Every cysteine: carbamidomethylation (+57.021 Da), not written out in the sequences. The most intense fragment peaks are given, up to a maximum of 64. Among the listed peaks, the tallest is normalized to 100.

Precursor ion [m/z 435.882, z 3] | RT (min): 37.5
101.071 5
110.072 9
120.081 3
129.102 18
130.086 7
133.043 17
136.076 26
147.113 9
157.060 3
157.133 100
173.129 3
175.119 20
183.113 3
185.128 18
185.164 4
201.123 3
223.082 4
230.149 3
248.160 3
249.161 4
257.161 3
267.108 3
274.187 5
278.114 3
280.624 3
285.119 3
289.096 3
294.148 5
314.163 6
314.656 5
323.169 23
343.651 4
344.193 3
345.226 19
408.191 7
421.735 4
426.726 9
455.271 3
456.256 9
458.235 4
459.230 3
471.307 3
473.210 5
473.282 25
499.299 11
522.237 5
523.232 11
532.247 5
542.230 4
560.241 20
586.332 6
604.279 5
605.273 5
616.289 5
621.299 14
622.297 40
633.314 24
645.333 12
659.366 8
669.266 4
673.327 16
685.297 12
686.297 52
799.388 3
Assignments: y1 +R = 175.119 | y2 +V = 274.187 | y3 +A = 345.226 | y4 +Q = 473.282 | y5 +C = 633.314 | b4 = 473.210 | b5 +S = 560.241 | b5^2 = 280.624 | b6 +L = 673.327 | y2-NH3 = 257.161 | y4-H2O = 455.271 | y4-NH3 = 456.256 | y5-NH3 = 616.289 | b5-H2O = 542.230 | a5 = 532.247 | a6 = 645.333 | immonium Q = 101.071 | immonium C(cam) = 133.043
Assignment: SNRDSLCQAVR
Match confidence: 0.99
PTMs: only the fixed ones; Share of listed intensity explained: 29%; Observed mass: 1304.624 Da; Order taken from the database: S1-D4

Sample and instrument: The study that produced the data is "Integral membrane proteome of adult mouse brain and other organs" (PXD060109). Species: Mus musculus. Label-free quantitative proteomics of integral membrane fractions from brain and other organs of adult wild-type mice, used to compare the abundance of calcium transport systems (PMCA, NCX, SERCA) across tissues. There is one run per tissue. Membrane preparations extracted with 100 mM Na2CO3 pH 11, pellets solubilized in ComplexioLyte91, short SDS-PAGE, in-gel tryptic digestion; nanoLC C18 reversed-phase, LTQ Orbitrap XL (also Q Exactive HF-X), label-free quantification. Recorded for this sample: genotype: wild type; material: skeletal muscle; extract: integral membrane fraction (carbonate-extracted); time: adult. Proteins were proteolysed with trypsin.